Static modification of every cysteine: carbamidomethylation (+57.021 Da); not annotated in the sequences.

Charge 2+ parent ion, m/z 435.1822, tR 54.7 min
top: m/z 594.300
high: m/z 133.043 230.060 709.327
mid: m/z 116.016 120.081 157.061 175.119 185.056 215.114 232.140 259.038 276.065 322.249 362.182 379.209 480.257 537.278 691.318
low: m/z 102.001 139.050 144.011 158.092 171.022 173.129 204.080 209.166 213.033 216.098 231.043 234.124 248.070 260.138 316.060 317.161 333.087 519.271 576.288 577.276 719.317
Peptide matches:
1. CDGGTFGR, probability 99%
PTMs: only the fixed ones
Elemental formula: C34H52N12O13S
Explained intensity: 70%
Cleavages seen: 7 of 7
Order not fixed by the main ion series: none
Ion assignments: y6 at 594.30, a1 at 133.04, y7 at 709.33, y3 at 379.21, y5 at 537.28, y4 at 480.26, y2 at 232.14, y1 at 175.12, F immonium at 120.08, b2 at 276.07, y3-NH3 at 362.18, y7-H2O at 691.32, y2-NH3 at 215.11, a2 at 248.07, y1-NH3 at 158.09, y5-H2O(2+) at 260.14, y6-H2O at 576.29, int(GGT) at 216.10, b3 at 333.09, y5-H2O at 519.27, y6-NH3 at 577.28

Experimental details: Sample species: Homo sapiens. The digest was prepared with trypsin. Ion dissociation was performed by HCD.